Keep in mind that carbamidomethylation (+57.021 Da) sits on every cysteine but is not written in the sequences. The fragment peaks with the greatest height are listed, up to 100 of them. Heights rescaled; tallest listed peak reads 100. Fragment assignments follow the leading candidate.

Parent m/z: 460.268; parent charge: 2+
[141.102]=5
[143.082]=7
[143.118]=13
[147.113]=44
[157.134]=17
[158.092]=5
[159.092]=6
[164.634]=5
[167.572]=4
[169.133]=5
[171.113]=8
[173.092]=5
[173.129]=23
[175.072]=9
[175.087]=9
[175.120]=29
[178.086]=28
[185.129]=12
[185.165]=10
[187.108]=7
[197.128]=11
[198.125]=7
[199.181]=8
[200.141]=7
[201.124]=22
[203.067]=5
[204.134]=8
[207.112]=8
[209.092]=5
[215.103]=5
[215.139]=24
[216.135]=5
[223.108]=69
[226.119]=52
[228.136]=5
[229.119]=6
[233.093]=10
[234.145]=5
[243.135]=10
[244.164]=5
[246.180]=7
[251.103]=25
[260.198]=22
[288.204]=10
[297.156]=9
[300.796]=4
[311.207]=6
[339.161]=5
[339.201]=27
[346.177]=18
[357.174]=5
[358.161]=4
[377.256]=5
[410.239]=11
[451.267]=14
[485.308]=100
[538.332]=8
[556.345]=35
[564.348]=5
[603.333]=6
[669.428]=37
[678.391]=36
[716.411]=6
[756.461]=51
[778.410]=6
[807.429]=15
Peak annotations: 147.113 -> y1 +K, 260.198 -> y2 +I, 485.308 -> y4 +PQ, 556.345 -> y5 +A, 669.428 -> y6 +L, 756.461 -> y7 +S, 251.103 -> b2 +YS, 233.093 -> b2-H2O, 346.177 -> b3-H2O, 223.108 -> a2, 157.134 -> int LA-CO, 173.129 -> int SL-CO, 185.129 -> int LA, 198.125 -> int PQ-CO, 201.124 -> int SL, 226.119 -> int PQ, 297.156 -> int APQ, 339.201 -> int PQI, 410.239 -> int LAPQ
First choice: YSLAPQIK 0.99
Modifications: none
Share of listed intensity explained: 59%
Bond coverage: 6 of 7
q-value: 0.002
Protein: Argininosuccinate synthase (Ass1, P09034)
Neutral mass: 918.521 Da
Residues whose order the peaks leave open: P5-Q6

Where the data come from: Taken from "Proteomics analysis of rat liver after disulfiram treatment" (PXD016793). Sample origin: Rattus norvegicus. Sample details: strain: Sprague-Dawley; material: liver; treatment: none (standard diet alone); dose: 0 mg/kg body weight; medium: standard diet; time: 12 weeks. For digestion, trypsin was used. The mass spectrometer used was Q Exactive, with HCD as the fragmentation method.